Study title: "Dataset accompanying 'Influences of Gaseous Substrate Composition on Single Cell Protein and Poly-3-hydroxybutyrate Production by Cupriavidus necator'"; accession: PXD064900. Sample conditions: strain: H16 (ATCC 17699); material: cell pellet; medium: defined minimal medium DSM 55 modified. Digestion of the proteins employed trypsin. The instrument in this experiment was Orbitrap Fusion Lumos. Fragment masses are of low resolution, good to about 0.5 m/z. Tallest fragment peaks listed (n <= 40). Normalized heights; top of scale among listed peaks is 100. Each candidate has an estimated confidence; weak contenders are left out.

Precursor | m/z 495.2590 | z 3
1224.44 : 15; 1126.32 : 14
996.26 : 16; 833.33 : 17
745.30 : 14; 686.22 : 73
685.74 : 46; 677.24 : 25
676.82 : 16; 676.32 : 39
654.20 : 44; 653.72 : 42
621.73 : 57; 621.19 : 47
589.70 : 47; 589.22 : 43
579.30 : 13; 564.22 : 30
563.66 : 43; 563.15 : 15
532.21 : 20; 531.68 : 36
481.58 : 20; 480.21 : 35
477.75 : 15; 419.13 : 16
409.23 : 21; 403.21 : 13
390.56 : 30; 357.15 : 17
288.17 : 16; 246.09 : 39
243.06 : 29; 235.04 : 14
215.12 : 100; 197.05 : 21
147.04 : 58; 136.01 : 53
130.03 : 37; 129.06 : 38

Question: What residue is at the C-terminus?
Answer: Lysine, K.

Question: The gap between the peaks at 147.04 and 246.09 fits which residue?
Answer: The peaks are 99.05 apart, matching valine (V) with residue mass 99.07.

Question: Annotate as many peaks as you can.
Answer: 215.12 a2, 686.22 y11²⁺, 147.04 y1, 621.73 y10²⁺, 136.01 Imm-Y, 563.66 y9²⁺, 246.09 y2, 676.32 y6, 129.06 y1-H2O, 480.21 y4, 243.06 b2, 409.23 y3, 676.82 y11-H2O²⁺, 579.30 y5

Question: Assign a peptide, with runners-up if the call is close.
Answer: LEDM[Oxidation]RFPVAYVK
P(correct): 99%
Other contenders: none

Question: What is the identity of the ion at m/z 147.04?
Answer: The peak at m/z 147.04 is the ion y1, which here means the last residue (K), charge 1+.

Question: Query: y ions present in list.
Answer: y1, y2, y3, y4, y5, y6, y9, y10 and y11.

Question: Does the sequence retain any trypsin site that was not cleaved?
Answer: The chain stayed uncut after R5, which makes 1.

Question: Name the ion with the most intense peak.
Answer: It is a2 at m/z 215.12: the first 2 residues (LE), charge 1+, minus CO.